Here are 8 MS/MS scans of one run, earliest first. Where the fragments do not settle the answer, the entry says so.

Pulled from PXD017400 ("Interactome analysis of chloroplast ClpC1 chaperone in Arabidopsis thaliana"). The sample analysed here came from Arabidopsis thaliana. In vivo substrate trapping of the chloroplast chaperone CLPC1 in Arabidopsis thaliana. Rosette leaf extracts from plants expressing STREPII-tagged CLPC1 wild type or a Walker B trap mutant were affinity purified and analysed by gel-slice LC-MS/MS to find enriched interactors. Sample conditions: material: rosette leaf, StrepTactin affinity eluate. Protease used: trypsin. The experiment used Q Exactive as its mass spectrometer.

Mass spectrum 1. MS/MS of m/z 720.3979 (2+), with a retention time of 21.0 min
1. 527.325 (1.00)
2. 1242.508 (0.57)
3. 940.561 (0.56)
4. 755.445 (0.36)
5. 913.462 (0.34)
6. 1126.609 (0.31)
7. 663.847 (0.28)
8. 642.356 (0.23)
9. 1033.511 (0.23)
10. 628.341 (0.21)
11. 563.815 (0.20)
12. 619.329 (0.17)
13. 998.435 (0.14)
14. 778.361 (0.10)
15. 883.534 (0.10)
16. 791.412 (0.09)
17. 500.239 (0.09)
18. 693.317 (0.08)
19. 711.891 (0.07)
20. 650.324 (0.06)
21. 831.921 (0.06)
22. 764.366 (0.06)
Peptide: LAEE[Carbamidomethyl]GKLDPVVGR
Match confidence: leaning
Not ruled out: none in contention
Measured neutral mass: 1438.781 Da
Assignments:
500.239 → b4
527.325 → y5
563.815 → y10++
619.329 → y11-H2O++
628.341 → y11++
642.356 → y6
663.847 → y12++
711.891 → p-NH3++
755.445 → y7
883.534 → y8
913.462 → b8
940.561 → y9
1126.609 → y10

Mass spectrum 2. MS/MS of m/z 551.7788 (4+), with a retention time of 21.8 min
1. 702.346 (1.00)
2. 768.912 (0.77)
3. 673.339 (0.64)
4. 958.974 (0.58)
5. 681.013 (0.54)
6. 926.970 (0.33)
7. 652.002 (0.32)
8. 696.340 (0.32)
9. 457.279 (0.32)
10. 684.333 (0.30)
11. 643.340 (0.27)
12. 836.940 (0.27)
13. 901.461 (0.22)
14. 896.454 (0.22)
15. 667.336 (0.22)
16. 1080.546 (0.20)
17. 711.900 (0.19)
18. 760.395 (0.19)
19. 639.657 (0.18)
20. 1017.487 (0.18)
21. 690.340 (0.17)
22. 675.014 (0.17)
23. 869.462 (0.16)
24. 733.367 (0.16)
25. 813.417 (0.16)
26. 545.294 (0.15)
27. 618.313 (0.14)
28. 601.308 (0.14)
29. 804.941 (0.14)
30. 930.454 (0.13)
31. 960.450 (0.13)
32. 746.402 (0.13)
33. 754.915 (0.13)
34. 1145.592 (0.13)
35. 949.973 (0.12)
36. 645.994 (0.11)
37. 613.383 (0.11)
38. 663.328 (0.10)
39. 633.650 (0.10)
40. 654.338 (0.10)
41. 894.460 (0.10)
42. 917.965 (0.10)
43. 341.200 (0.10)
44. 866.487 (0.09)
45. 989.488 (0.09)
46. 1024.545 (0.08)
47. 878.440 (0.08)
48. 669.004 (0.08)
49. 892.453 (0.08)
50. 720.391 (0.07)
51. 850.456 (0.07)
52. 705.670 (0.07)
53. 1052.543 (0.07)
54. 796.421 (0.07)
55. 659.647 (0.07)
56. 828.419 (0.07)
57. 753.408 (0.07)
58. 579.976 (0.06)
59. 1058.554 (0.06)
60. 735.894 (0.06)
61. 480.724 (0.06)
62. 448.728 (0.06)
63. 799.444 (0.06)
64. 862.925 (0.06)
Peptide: VSTDESDRLLKM[Oxidation]EETLH[Carbamidomethyl]K
Match confidence: tentative
Not ruled out: VSTDESDRLLKM[Oxidation]EETLHK[Carbamidomethyl] - doubtful; VSTDESDRLLKM[Oxidation]EE[Carbamidomethyl]TLHK - doubtful; VSTDESDRLLKM[Oxidation]E[Carbamidomethyl]ETLHK - doubtful
The peaks do not settle the modification site.
Measured neutral mass: 2203.086 Da
Assignments (top candidate):
341.200 → y2
448.728 → y7-CH4SO++
480.724 → y7++
601.308 → y9++
639.657 → y15+++
667.336 → y5-NH3
673.339 → y16+++
696.340 → b12++
702.346 → y17+++
735.894 → y11++
804.941 → y13-CH4SO++
813.417 → y6
828.419 → y13-NH3++
836.940 → y13++
869.462 → y14-CH4SO++
892.453 → y14-H2O++
896.454 → y7-CH4SO
901.461 → y14++
926.970 → y15-CH4SO++
949.973 → y15-H2O++
958.974 → y15++
960.450 → y7
1024.545 → y8-CH4SO

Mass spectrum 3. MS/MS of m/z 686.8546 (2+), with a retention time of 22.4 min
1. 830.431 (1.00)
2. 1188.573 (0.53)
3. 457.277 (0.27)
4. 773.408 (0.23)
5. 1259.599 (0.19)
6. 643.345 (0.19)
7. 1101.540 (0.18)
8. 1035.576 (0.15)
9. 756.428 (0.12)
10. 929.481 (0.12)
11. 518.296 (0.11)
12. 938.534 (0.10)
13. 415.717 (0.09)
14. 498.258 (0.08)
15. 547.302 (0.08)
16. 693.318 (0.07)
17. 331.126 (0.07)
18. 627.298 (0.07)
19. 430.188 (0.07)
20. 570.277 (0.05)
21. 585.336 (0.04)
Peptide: IASGDVPE[Carbamidomethyl]TIEGK
Match confidence: tentative
Not ruled out: IASGDVPETIE[Carbamidomethyl]GK - doubtful
The peaks do not settle the modification site.
Measured neutral mass: 1371.695 Da
Assignments (top candidate):
331.126 → internal ASGD
415.717 → y7++
498.258 → internal PE[Carbamidomethyl]TI
547.302 → y5
627.298 → internal PE[Carbamidomethyl]TIE
830.431 → y7
929.481 → y8
1101.540 → y10
1188.573 → y11
1259.599 → y12

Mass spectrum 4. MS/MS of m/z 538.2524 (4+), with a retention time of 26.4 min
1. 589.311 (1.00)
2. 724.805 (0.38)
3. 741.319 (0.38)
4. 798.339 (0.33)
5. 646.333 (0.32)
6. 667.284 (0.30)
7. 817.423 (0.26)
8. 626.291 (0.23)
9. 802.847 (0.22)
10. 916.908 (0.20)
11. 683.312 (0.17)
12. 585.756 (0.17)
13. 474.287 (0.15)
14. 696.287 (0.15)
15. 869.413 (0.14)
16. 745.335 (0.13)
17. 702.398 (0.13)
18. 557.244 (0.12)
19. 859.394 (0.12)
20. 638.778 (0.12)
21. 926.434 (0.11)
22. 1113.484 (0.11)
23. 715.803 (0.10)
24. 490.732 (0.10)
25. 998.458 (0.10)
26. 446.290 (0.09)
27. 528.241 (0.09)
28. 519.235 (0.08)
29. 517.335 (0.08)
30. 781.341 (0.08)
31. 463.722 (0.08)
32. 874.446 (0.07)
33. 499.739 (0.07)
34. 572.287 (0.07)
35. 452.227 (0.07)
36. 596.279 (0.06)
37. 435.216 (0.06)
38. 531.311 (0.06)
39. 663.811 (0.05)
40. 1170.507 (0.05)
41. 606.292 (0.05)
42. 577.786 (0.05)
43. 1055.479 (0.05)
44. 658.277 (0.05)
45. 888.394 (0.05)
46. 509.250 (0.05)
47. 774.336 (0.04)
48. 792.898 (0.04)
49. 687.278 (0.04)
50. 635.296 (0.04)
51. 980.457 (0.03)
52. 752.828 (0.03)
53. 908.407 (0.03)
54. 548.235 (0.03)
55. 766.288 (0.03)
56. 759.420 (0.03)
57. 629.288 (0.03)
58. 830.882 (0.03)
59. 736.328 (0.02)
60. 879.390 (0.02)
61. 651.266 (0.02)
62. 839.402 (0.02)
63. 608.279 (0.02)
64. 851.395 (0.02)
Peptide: RIGFDLDYDEK[Carbamidomethyl]DSSYNR
Match confidence: tentative
Not ruled out: RIGFDLDYDE[Carbamidomethyl]KDSSYNR - doubtful; RIGFDLDYDEKD[Carbamidomethyl]SSYNR - doubtful; RIGFDLDYD[Carbamidomethyl]EKDSSYNR - doubtful
The peaks do not settle the modification site.
Measured neutral mass: 2148.980 Da
Assignments (top candidate):
446.290 → a4
452.227 → y3
463.722 → y7++
474.287 → b4
519.235 → y8-H2O++
528.241 → y8++
572.287 → b5-NH3
585.756 → y9++
589.311 → b5
608.279 → y5-H2O
626.291 → y5
658.277 → y10-H2O++
667.284 → y10++
702.398 → b6
715.803 → y11-H2O++
724.805 → y11++
741.319 → y6
781.341 → y12++
817.423 → b7
926.434 → y7
1055.479 → y8
1170.507 → y9

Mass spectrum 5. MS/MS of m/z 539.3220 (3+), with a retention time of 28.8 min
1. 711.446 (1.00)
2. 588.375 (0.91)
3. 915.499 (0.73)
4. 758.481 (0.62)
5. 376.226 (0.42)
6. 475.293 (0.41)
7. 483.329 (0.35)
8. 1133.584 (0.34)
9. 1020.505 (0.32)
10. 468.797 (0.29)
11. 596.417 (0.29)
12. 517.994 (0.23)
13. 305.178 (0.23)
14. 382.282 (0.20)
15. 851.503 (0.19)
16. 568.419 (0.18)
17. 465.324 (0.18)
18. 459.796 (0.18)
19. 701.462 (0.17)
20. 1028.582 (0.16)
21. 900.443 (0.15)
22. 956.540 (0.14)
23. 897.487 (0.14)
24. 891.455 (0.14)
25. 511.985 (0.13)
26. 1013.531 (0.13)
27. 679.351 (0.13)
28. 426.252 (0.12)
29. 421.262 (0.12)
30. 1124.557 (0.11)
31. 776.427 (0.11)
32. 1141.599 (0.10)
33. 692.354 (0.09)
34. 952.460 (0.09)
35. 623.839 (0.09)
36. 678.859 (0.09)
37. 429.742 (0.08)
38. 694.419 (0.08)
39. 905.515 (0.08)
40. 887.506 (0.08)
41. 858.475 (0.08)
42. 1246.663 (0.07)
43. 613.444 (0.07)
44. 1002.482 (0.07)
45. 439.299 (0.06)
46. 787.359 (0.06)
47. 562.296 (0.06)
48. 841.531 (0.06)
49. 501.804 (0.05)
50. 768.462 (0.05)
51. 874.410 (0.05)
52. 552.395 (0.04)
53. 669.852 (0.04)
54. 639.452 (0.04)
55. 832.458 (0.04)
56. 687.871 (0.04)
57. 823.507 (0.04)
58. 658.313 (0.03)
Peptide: K[Carbamidomethyl]VITLDMGLLVAGTK
Match confidence: doubtful
Not ruled out: KVITLD[Carbamidomethyl]MGLLVAGTK - doubtful; KVITLDM[Carbamidomethyl]GLLVAGTK - doubtful
The peaks do not settle the modification site.
Measured neutral mass: 1614.944 Da
Assignments (top candidate):
305.178 → y3
376.226 → y4
429.742 → b7++
475.293 → y5
588.375 → y6
701.462 → y7
758.481 → y8
858.475 → b7
887.506 → a8
897.487 → b8-H2O
915.499 → b8
1028.582 → b9

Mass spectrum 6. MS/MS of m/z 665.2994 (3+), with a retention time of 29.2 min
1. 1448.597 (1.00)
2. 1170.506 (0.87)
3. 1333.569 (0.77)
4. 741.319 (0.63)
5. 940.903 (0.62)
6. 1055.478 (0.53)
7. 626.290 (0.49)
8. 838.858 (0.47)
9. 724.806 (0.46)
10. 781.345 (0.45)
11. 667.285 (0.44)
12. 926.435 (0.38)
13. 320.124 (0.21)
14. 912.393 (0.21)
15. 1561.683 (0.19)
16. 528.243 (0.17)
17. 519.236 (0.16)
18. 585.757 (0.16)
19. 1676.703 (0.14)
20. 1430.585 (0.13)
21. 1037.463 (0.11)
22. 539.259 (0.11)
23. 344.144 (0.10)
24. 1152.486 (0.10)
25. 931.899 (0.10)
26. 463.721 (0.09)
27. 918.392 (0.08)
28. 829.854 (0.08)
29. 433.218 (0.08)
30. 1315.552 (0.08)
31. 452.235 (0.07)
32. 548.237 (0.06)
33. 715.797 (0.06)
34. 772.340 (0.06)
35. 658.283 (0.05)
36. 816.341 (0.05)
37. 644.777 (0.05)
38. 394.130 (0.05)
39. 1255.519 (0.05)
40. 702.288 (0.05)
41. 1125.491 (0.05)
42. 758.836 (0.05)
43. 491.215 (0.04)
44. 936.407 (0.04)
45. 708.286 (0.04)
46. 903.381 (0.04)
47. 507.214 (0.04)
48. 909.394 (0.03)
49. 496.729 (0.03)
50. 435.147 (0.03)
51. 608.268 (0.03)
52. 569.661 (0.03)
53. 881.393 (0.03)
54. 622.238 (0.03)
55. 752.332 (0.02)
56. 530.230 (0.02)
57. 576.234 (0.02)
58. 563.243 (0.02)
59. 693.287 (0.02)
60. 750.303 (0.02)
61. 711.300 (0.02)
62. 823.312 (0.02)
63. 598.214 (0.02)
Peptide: IGFDLDYDEK[Carbamidomethyl]DSSYNR
Match confidence: fairly confident
Not ruled out: none in contention
Measured neutral mass: 1992.876 Da; Residues the ladder does not order: S13-R16
Assignments:
320.124 → internal GFD
344.144 → internal DLD
463.721 → y7++
491.215 → internal FDLD
507.214 → internal DLDY
519.236 → y8-H2O++
528.243 → y8++
539.259 → y4
585.757 → y9++
626.290 → y5
658.283 → y10-H2O++
667.285 → y10++
715.797 → y11-H2O++
724.806 → y11++
741.319 → y6
772.340 → y12-H2O++
781.345 → y12++
829.854 → y13-H2O++
838.858 → y13++
903.381 → y14-H2O++
912.393 → y14++
926.435 → y7
931.899 → y15-H2O++
940.903 → y15++
1037.463 → y8-H2O
1055.478 → y8
1152.486 → y9-H2O
1170.506 → y9
1315.552 → y10-H2O
1333.569 → y10
1430.585 → y11-H2O
1448.597 → y11
1561.683 → y12
1676.703 → y13

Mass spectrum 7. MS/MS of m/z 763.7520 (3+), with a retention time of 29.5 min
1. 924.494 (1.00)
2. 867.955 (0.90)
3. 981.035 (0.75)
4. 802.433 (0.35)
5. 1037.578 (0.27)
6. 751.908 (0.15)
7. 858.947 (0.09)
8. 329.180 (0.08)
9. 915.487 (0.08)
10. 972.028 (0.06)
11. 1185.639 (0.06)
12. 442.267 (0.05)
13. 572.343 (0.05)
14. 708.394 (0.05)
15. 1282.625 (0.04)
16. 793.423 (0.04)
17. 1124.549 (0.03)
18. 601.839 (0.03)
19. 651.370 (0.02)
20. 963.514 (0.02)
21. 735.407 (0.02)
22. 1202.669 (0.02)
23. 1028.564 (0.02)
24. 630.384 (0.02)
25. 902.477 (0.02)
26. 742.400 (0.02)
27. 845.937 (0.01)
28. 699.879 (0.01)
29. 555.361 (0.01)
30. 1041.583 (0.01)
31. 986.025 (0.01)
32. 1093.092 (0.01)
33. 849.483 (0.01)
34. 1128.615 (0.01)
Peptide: NTLLIMTSNVGSSVIEK[Carbamidomethyl]GGRR
Match confidence: leaning
Not ruled out: NTLLIMTSNVGSSVIE[Carbamidomethyl]KGGRR - doubtful
The peaks do not settle the modification site.
Measured neutral mass: 2288.234 Da
Assignments (top candidate):
329.180 → b3
442.267 → b4
601.839 → y11++
630.384 → y5
651.370 → y12++
699.879 → y13-NH3++
708.394 → y13++
742.400 → y6-NH3
751.908 → y14++
793.423 → y15-H2O++
802.433 → y15++
858.947 → y16-H2O++
867.955 → y16++
915.487 → y17-H2O++
924.494 → y17++
972.028 → y18-H2O++
981.035 → y18++
1028.564 → y19-H2O++
1037.578 → y19++
1041.583 → y9-NH3
1128.615 → y10-NH3
1185.639 → y11-NH3
1202.669 → y11

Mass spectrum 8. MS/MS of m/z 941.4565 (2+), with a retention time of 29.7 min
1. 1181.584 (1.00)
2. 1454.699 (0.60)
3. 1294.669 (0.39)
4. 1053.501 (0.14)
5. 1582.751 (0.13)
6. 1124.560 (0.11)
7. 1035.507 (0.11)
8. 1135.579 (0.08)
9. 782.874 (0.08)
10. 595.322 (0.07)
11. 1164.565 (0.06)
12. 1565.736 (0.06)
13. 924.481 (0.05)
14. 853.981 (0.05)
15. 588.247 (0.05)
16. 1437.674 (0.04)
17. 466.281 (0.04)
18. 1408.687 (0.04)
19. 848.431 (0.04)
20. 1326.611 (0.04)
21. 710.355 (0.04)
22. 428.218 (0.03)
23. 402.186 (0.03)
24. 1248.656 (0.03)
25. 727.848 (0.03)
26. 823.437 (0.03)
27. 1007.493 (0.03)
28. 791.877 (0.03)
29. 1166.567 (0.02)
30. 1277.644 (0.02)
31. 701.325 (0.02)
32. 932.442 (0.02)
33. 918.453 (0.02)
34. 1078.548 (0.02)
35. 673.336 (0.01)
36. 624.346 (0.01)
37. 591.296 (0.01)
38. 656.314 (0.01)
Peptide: GELQC[Carbamidomethyl]IGAT[Formyl]TLDEYRK
Match confidence: tentative
Not ruled out: GELQC[Carbamidomethyl]IGAT[Formyl]TIDEYRK - tentative
I/L variants: identical fragment masses.
Measured neutral mass: 1880.898 Da
Assignments (top candidate):
428.218 → b4
466.281 → y3
588.247 → b5
591.296 → y10++
595.322 → y4
673.336 → a6
701.325 → b6
710.355 → y5
727.848 → y12++
782.874 → y13-H2O++
791.877 → y13++
823.437 → y6
848.431 → y14++
924.481 → y7
932.442 → p-H2O++
1035.507 → y8-H2O
1053.501 → y8
1124.560 → y9
1164.565 → y10-NH3
1181.584 → y10
1277.644 → y11-NH3
1294.669 → y11
1437.674 → y12-NH3
1454.699 → y12
1565.736 → y13-NH3
1582.751 → y13